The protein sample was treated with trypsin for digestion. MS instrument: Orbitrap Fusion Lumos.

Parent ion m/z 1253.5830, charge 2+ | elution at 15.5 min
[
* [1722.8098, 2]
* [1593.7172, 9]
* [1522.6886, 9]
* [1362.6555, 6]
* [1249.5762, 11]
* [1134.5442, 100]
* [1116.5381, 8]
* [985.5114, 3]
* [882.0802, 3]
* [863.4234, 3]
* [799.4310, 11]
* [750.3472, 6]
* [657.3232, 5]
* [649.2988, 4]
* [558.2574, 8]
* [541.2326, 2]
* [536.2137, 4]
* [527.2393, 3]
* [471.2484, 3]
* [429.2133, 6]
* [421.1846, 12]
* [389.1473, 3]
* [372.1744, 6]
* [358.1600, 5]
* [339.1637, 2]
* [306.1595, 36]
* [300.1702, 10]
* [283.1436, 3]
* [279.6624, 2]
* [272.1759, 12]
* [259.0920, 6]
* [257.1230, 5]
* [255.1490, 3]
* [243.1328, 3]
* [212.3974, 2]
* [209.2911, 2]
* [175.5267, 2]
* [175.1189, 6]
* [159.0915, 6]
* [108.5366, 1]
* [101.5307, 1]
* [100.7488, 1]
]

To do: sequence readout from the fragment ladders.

The precursor sits at m/z 1253.5830 with charge 2+, so the neutral mass is 2505.151 Da.

The y series goes from the C-terminus, and its starting value is water plus a proton (19.018):
y1 175.1189: +156.1011 = R
y2 306.1595: +131.0406 = M
y3 421.1846: +115.0251 = D
y4 536.2137: +115.0291 = D
y5 649.2988: +113.0851 = L/I
y6 750.3472: +101.0484 = T
y7 863.4234: +113.0762 = L/I
y? 1134.5442: +271.1208 = a gap consistent with D + R
y? 1249.5762: +115.0320 = D
y? 1362.6555: +113.0793 = L/I
y? 1522.6886: +160.0331 = C(+57.02)
y? 1593.7172: +71.0286 = A
Spacing between the final y ion and MH+: 912.44 = an unresolved gap

b ladder, read from the N-terminal end, beginning with a proton (1.007):
b2 300.1702: +299.1629 = a gap consistent with L/I + W
b3 429.2133: +129.0431 = E
b4 558.2574: +129.0441 = E
b5 657.3232: +99.0658 = V

Given the precursor mass, the b ion at 657.3232 and the y ion at 1593.7172 break bonds that are 256.13 apart: maybe Q + Q

These singly charged ions give only part of the sequence: [299.1629]EEV[256.13]AC[+57.0215]LD[271.1208]LTLDDMR. Leu and Ile weigh the same, so both are written L.

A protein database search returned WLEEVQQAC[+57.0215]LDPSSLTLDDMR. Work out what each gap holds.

WL accounts for the 299.1629 gap (calc. 299.163).
QQ accounts for the 256.13 gap (calc. 256.117).
PSS accounts for the 271.1208 gap (calc. 271.117).
Its calculated mass is 2505.152 Da, and the precursor gives 2505.151.

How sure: 99%
Identified fragments: 175.1189 -> y1+, 306.1595 -> y2+, 421.1846 -> y3+, 536.2137 -> y4+, 649.2988 -> y5+, 750.3472 -> y6+, 863.4234 -> y7+, 1134.5442 -> y10+, 1249.5762 -> y11+, 1362.6555 -> y12+, 1522.6886 -> y13+, 1593.7172 -> y14+, 300.1702 -> b2+, 429.2133 -> b3+, 558.2574 -> b4+, 657.3232 -> b5+, 1116.5381 -> y10-H2O+, 272.1759 -> a2+, 243.1328 -> internal LE, 257.1230 -> internal QQ, 259.0920 -> internal EE, 358.1600 -> internal EEV, 372.1744 -> internal LEE, 389.1473 -> internal C[+57.0215]LD, 471.2484 -> internal LEEV, 159.0915 -> Imm-W